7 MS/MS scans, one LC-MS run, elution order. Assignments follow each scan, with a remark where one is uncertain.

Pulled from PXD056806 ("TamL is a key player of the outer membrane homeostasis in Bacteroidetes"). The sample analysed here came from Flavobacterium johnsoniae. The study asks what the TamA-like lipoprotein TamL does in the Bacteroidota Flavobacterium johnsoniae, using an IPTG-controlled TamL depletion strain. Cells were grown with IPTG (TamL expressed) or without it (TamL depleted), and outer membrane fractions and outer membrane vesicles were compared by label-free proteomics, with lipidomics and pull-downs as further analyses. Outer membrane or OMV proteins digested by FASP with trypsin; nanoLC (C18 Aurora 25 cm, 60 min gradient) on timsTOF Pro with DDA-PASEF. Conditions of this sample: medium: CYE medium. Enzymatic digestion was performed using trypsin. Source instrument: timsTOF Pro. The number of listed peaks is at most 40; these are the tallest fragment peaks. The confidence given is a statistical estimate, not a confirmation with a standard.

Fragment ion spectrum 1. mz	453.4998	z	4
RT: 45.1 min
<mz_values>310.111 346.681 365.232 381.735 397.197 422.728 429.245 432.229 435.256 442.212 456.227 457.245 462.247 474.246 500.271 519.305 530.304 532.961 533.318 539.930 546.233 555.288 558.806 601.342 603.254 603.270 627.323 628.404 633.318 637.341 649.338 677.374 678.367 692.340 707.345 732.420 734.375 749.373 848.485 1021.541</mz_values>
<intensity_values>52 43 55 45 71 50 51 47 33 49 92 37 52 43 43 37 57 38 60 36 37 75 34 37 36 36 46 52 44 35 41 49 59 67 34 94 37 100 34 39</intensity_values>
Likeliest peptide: SKPHLNIGTIGHVDHGK with an M+1 precursor
Confidence: moderate
Neutral mass: 1809.970 Da (M+1 peak)
Marked peaks: 456.227 (y4), 555.288 (y5), 692.340 (y6), 346.681 (y6^2), 749.373 (y7), 677.374 (b6), 422.728 (y8-H2O^2), 432.229 (b4-H2O), 462.247 (internal PHLN)

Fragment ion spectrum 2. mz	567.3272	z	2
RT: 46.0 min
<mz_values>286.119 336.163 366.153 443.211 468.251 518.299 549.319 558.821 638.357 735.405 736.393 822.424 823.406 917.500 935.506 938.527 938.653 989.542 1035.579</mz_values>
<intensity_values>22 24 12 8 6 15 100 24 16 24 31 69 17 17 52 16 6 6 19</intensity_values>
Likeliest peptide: VVLSWAPHPK
Confidence: high
Chemical formula: C55H84N14O12 | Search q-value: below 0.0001 | Neutral mass: 1132.640 Da | Order not fixed by the main ion series: A6-K10
Marked peaks: 549.319 (y5), 735.405 (y6), 822.424 (y7), 935.506 (y8), 468.251 (y8^2), 917.500 (y8-H2O), 638.357 (b6-H2O), 558.821 (precursor-NH3^2)

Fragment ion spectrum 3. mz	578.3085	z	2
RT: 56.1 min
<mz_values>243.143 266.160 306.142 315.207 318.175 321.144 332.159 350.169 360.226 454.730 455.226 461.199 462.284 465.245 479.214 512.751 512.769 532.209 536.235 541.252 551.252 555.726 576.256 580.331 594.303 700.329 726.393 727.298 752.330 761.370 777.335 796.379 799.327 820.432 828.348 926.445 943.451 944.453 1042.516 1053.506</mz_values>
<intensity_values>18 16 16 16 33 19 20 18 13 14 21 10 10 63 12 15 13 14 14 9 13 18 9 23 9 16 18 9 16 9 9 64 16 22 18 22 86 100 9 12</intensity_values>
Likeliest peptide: IVFTTEFGNK
Confidence: very high
Chemical formula: C54H82N12O16 | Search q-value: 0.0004 | Neutral mass: 1154.602 Da | Order not fixed by the main ion series: T4-E6, G8-K10
Marked peaks: 318.175 (y3), 465.245 (y4), 796.379 (y7), 943.451 (y8), 1042.516 (y9), 360.226 (b3), 243.143 (y2-H2O), 512.751 (y9-H2O^2), 332.159 (internal FTT-H2O), 350.169 (internal FTT), 479.214 (internal FTTE), 944.453 (y8 iso1)

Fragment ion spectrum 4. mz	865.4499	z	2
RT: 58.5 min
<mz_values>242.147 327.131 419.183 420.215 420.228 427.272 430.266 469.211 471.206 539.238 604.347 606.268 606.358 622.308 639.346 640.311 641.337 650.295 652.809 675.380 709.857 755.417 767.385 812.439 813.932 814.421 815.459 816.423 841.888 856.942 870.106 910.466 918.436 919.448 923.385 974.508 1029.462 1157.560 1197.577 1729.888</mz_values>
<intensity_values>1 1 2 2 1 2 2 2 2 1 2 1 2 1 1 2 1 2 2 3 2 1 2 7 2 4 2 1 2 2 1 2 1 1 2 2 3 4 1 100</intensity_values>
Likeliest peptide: VVNLFTEDHAALTGSR
Confidence: high
Chemical formula: C75H120N22O25 | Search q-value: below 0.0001 | Neutral mass: 1728.885 Da | Order not fixed by the main ion series: V1-L4, T6-D8, T13-R16
Marked peaks: 420.215 (y4), 604.347 (y6), 675.380 (y7), 812.439 (y8), 1157.560 (y11), 652.809 (y12^2), 1197.577 (b11), 856.942 (precursor-NH3^2), 1729.888 (precursor)

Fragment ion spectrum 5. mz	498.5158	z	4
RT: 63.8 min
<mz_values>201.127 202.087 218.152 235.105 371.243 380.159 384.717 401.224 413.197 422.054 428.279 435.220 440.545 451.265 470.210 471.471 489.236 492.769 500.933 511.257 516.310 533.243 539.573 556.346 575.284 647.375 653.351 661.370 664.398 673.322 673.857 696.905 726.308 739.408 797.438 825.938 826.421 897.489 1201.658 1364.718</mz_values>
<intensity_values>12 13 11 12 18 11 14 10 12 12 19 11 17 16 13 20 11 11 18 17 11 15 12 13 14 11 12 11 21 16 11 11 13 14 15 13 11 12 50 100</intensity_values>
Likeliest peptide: DIIGDIYTAEVHHVRPR
Confidence: high
Chemical formula: C88H139N27O26 | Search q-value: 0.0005 | Neutral mass: 1990.034 Da | Order not fixed by the main ion series: D1-D5, T8-H12, H13-V14, R15-R17
Marked peaks: 428.279 (y3), 664.398 (y5), 1201.658 (y10), 401.224 (y10^3), 1364.718 (y11), 739.408 (y12^2), 647.375 (y5-NH3), 673.857 (y11-H2O^2), 201.127 (a2)

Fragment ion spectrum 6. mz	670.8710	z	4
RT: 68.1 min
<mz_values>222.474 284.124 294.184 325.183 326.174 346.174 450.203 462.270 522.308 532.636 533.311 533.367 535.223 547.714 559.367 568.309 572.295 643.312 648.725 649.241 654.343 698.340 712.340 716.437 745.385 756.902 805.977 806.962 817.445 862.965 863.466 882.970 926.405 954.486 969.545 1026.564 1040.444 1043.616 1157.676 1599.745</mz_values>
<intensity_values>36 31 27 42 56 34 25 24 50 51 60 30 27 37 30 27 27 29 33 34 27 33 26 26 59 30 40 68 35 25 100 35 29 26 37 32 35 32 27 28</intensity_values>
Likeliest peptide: KAVYAPDPLDPTQQILIEEGQKVK
Confidence: high
Chemical formula: C121H198N30O38 | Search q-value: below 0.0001 | Neutral mass: 2679.455 Da | Order not fixed by the main ion series: K1-Y4, P6-D7, P8-L9, D10-I15, E18-K24
Marked peaks: 817.445 (y7), 1043.616 (y9), 522.308 (y9^2), 863.466 (y15^2), 462.270 (b4), 533.311 (b5), 745.385 (b7), 1026.564 (y9-NH3), 284.124 (internal APD), 568.309 (internal PTQQI)

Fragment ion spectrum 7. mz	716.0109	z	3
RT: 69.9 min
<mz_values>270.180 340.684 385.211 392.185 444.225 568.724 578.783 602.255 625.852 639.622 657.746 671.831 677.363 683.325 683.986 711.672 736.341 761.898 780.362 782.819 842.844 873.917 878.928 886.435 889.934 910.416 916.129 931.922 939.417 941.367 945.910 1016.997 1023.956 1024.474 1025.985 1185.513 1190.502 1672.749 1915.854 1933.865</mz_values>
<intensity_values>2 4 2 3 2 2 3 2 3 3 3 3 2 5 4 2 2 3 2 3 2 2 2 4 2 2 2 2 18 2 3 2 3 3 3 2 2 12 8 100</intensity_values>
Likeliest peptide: VLGGFNSEWQDFSRNYAR
Confidence: high
Chemical formula: C96H136N28O29 | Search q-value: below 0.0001 | Neutral mass: 2145.011 Da | Order not fixed by the main ion series: N6-S7, Q10-R18
Marked peaks: 578.783 (y9^2), 671.831 (y10^2), 736.341 (y11^2), 1672.749 (y13), 910.416 (y14^2), 1933.865 (y16), 1023.956 (y17^2), 270.180 (b3), 392.185 (y3-NH3), 1915.854 (y16-H2O)